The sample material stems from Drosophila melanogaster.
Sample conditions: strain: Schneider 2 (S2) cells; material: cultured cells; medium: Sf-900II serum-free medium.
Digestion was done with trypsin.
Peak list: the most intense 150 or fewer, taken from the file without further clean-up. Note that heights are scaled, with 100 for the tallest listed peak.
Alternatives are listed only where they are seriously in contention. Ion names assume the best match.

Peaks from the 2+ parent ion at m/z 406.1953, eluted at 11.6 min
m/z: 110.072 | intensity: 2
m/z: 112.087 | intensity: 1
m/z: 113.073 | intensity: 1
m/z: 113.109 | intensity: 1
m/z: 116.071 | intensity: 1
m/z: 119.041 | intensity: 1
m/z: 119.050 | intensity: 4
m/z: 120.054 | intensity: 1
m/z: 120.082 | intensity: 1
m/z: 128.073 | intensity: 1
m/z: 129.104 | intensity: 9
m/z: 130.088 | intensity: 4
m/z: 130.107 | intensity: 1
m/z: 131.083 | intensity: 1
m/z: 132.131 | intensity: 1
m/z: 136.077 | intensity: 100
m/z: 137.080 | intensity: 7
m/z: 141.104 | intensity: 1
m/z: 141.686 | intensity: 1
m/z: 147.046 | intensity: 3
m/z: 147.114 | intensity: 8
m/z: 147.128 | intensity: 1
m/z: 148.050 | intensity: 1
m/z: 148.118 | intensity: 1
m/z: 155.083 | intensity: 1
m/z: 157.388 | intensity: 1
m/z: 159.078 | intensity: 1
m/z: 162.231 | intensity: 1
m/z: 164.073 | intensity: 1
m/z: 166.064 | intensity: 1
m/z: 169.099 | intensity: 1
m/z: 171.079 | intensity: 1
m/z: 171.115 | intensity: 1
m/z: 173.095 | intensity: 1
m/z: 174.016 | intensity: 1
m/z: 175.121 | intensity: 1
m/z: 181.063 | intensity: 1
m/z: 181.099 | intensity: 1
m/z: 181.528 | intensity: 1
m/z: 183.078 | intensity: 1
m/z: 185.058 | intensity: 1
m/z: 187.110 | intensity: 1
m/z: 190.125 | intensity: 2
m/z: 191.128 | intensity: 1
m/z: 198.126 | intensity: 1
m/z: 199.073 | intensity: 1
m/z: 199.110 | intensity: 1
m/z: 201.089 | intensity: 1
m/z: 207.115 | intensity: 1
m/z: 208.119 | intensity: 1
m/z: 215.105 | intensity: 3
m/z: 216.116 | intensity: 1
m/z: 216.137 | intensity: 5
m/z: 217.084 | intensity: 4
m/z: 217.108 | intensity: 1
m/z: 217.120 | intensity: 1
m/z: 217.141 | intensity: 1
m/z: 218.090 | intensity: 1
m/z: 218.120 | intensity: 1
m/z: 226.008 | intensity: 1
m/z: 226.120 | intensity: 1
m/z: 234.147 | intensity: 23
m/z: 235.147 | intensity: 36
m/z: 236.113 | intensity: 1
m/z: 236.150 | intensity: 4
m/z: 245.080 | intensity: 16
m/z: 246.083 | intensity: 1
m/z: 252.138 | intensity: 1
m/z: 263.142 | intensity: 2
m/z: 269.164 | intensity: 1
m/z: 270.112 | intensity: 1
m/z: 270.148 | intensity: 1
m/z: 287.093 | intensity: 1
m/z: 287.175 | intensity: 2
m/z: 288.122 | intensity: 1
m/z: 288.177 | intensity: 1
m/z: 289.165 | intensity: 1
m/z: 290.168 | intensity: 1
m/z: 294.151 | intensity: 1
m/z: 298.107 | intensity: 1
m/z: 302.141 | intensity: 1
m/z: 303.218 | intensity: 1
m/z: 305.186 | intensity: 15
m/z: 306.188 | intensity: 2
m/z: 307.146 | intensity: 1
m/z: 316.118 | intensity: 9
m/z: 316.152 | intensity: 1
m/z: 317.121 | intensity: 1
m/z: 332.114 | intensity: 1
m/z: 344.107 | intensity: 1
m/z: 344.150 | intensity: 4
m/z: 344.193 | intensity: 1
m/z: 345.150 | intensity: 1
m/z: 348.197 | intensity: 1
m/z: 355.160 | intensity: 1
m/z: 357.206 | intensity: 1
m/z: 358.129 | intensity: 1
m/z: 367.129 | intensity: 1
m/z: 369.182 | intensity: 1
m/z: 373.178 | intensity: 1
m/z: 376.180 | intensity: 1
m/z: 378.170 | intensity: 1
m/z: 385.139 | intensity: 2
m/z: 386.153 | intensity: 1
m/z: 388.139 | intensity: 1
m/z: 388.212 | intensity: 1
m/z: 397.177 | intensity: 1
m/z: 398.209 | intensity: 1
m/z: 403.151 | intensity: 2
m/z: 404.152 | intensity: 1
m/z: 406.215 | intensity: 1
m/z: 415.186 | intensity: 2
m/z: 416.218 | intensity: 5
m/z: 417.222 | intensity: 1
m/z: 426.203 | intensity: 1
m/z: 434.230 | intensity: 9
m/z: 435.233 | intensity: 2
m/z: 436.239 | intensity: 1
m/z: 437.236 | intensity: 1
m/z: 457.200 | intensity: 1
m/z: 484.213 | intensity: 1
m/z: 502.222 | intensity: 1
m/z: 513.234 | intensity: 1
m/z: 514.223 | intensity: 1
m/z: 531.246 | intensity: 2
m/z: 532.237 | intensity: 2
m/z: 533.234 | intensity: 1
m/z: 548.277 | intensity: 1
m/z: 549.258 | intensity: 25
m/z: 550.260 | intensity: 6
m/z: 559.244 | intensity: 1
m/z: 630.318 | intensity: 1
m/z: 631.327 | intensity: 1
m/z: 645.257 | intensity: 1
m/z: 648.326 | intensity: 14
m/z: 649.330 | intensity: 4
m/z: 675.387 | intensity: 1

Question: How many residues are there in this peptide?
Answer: Number of residues: 7.

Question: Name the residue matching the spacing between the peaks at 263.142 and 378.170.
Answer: Subtraction gives 115.028, which matches the residue mass of aspartate (D) (115.027).

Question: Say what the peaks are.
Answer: 147.11 (y1 +K) | 234.15 (y2 +S) | 305.19 (y3 +A) | 434.23 (y4 +E) | 549.26 (y5 +D) | 648.33 (y6 +V) | 263.14 (b2 +YV) | 378.17 (b3 +D) | 129.10 (y1-H2O) | 130.09 (y1-NH3) | 216.14 (y2-H2O) | 217.12 (y2-NH3) | 287.18 (y3-H2O) | 416.22 (y4-H2O) | 531.25 (y5-H2O) | 630.32 (y6-H2O) | 316.15 (y6-NH3^2+) | 235.15 (a2) | 131.08 (int. AS-CO) | 159.08 (int. AS) | 173.10 (int. EA-CO) | 183.08 (int. EA-H2O) | 187.11 (int. VD-CO) | 201.09 (int. EA) | 215.11 (int. VD) | 217.08 (int. DE-CO) | 245.08 (int. DE) | 270.11 (int. EAS-H2O) | 288.12 (int. EAS) | 298.11 (int. DEA-H2O) | 316.12 (int. DEA) | 344.15 (int. VDE) | 403.15 (int. DEAS) | 415.19 (int. VDEA) | 136.08 (Imm-Y) | 130.11 (y1-H2O M+1) | 137.08 (Imm-Y M+1) | 148.12 (y1 M+1) | 236.15 (a2 M+1) | 246.08 (int. DE M+1) | 288.18 (y3-H2O M+1) | 306.19 (y3 M+1) | 317.12 (int. DEA M+1) | 345.15 (int. VDE M+1) | 404.15 (int. DEAS M+1) | 417.22 (y4-H2O M+1) | 435.23 (y4 M+1) | 436.24 (y4 M+2) | 550.26 (y5 M+1) | 631.33 (y6-H2O M+1) | 649.33 (y6 M+1)

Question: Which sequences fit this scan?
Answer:
1. YVDEASK (almost certain)

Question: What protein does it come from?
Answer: Small ribosomal subunit protein uS9 (RpS16, Q9W237), residues 101 to 107.

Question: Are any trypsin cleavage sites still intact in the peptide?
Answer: No missed cleavages.

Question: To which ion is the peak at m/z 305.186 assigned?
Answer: The ion at m/z 305.186 is y3, corresponding to the last 3 residues (ASK), charge 1+.

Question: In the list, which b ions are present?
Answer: b2 and b3.